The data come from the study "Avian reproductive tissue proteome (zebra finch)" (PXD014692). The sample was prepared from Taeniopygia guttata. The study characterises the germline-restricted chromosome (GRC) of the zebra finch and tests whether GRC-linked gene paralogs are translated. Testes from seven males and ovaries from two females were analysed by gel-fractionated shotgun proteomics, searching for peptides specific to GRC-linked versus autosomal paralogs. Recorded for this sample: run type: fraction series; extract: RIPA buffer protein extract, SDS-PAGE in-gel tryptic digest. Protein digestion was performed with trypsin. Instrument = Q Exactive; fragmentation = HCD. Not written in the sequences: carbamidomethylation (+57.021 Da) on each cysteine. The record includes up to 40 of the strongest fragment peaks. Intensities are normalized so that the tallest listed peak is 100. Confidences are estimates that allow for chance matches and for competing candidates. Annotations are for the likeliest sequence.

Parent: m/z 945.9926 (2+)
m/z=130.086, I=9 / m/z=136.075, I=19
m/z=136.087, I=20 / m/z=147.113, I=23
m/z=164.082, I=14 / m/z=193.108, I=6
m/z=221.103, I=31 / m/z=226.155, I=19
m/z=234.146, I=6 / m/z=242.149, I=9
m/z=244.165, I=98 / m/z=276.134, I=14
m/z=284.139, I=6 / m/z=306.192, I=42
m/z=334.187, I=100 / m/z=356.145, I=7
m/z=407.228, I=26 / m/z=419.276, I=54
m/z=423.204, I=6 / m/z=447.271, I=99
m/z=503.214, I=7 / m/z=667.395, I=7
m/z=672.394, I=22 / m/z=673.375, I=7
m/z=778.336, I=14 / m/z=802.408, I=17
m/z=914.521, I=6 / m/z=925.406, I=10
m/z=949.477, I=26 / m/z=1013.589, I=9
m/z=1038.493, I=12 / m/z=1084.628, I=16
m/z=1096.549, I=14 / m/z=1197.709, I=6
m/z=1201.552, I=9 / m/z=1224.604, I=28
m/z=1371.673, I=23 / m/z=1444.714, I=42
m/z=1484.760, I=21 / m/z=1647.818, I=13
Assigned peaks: y1 (147.113), y2 (244.165), y3 (407.228), y11 (1444.714), b1 (164.082), b2 (221.103), b3 (334.187), b4 (447.271), b7 (802.408), b8 (949.477), b9 (1096.549), b10 (1224.604), b11 (1371.673), b12 (1484.760), b13 (1647.818), y1-17 (130.086), y2-18 (226.155), a1 (136.087), a2 (193.108), a3 (306.192), a4 (419.276), internal FQ (276.134), internal PEE (356.145), internal FFQ (423.204), internal PEEF (503.214), internal PEEFFQ (778.336), imm(Y) (136.075)
Putative IDs: {"(+26.02)-HGLIPEEFFQFLYPK": "85%"}
PTMs: an acetaldehyde adduct on the N-terminus
Monoisotopic mass: 1889.9716 Da
Mass error: -0.5 ppm
Cleavages seen: 12 of 14
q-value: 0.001
Measured neutral mass: 1889.971 Da
Residues the ladder does not order: P5-E7